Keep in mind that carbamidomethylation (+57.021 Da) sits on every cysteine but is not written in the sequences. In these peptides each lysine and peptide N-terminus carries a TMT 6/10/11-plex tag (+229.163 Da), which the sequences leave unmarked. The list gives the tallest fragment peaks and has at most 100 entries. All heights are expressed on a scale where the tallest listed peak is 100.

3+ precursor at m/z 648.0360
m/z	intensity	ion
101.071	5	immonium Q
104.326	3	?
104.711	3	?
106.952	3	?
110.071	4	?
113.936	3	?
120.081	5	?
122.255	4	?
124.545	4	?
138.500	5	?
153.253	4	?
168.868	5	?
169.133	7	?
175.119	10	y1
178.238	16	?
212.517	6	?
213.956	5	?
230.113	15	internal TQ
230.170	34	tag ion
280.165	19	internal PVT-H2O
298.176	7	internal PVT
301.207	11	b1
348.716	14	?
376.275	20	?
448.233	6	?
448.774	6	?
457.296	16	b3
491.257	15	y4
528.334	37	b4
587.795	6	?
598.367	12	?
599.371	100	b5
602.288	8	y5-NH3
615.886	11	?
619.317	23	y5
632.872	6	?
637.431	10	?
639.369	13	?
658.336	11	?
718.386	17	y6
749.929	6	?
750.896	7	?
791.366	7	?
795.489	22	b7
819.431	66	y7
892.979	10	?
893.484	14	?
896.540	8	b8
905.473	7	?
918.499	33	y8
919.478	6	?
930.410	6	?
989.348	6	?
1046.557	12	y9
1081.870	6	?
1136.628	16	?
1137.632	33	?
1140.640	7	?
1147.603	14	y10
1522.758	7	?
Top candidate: AGVAAPVTQVTVQSTQR
Est. probability: 99%
Chemical formula: C80[13C]4H145N24[15N]O27 | Matched intensity: 59% | From protein: Plectin (PYGM, A0ABI7VTX6) | Residues: 883-899 | Order taken from the database: G2-V3, P6-V7, S14-Q16

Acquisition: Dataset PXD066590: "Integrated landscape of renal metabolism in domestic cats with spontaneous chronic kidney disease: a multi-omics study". Organism of origin: Felis catus. The sample: material: kidney medulla. Enzymatic digestion was performed using trypsin. The experiment used Orbitrap Fusion Lumos as its mass spectrometer.